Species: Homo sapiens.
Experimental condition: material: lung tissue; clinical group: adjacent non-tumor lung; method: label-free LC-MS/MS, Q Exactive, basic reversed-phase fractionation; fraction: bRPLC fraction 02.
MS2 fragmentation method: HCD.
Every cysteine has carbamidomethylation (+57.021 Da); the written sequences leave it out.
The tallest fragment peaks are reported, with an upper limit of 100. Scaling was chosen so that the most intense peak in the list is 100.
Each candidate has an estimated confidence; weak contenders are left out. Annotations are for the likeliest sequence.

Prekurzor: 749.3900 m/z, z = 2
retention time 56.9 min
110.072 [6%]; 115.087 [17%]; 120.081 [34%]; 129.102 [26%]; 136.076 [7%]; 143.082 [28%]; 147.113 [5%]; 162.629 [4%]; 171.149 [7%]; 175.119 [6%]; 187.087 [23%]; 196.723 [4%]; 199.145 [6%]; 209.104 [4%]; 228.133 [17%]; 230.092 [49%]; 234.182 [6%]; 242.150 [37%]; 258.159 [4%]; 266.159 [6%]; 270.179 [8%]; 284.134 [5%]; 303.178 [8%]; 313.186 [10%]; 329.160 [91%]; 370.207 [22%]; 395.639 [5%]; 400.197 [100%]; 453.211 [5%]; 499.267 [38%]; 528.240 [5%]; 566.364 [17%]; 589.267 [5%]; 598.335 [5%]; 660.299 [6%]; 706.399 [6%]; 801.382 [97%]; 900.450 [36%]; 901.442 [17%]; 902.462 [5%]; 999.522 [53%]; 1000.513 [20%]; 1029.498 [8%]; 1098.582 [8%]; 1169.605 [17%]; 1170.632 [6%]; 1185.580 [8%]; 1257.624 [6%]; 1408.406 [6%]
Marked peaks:
400.197,b3+
801.382,y7+
329.160,b2+
999.522,y9+
230.092,b1+
499.267,b4+
900.450,y8+
303.178,y2+
1098.582,y10+
270.179,internal VAV
171.149,internal VV-CO
175.119,y1+
199.145,internal VV
598.335,b5+
Possible peptides:
#1 (+43.01)-WVAVVVPSGQEQR [fairly confident, 90%]
Modifications: carbamylation on the N-terminus
Mass error: -5.4 ppm
Bond coverage: 8 of 12
Precursor neutral mass: 1496.765 Da
Order taken from the database: P7-E11